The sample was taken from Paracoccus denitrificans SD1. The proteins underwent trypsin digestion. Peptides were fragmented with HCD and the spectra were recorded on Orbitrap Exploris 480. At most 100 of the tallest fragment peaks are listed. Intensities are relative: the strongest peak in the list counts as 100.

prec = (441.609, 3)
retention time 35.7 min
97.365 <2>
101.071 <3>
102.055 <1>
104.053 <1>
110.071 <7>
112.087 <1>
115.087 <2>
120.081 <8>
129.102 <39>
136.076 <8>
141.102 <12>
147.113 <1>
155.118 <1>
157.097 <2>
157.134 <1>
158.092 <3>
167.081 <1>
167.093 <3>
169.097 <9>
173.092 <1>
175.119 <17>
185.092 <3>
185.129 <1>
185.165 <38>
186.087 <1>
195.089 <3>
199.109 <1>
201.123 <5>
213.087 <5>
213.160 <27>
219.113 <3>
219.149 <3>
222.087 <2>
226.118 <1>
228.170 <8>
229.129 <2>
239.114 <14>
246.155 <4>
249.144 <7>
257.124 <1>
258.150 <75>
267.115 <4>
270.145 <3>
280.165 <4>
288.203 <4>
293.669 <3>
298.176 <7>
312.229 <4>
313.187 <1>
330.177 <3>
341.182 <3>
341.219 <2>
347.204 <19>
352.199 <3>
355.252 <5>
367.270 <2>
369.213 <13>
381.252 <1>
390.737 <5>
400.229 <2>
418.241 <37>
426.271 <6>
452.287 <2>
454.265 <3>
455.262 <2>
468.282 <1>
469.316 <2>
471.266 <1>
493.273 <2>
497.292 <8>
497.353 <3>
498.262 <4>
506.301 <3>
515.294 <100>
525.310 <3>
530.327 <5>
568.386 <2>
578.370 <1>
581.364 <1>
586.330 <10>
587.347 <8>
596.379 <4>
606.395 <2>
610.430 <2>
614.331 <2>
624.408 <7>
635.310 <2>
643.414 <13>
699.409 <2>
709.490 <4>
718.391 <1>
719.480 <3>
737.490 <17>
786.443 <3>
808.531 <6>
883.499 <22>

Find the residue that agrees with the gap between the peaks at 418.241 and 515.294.
Spacing 97.053 -> proline (P), residue mass 97.053.

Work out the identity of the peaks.
y1+ 175.119; y2+ 246.155; y3+ 347.204; y4+ 418.241; y5+ 515.294; y5++ 258.150; y6+ 586.330; y6++ 293.669; y7+ 699.409; y8+ 786.443; y9+ 883.499; y10++ 506.301; b2+ 213.160; b3+ 312.229; b6+ 624.408; b7+ 737.490; b8+ 808.531; y1-NH3+ 158.092; y2-NH3+ 229.129; y3-NH3+ 330.177; y4-H2O+ 400.229; y5-NH3+ 498.262; y5-H2O++ 249.144; b6-H2O+ 606.395; b7-H2O+ 719.480; b11-H2O++ 530.327; a2+ 185.165; int(AP-CO) 141.102; int(PS-CO) 157.097; int(LA-CO) 157.134; int(PS-H2O) 167.081; int(AP) 169.097; int(AT) 173.092; int(PS) 185.092; int(LA) 185.129; int(SL) 201.123; int(VK) 228.170; int(PAT) 270.145; int(PSL-H2O) 280.165; int(PSL) 298.176; int(KPS) 313.187; int(APAT) 341.182; int(PSLA) 369.213; int(KPSL) 426.271; imm R-NH3 112.087

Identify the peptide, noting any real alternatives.
VLVKPSLAPATAR
Confidence in the match: 0.99
Close rivals: none found

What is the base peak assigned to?
m/z 515.294 is labelled y5+, which refers to the last 5 residues (PATAR), charge 1+.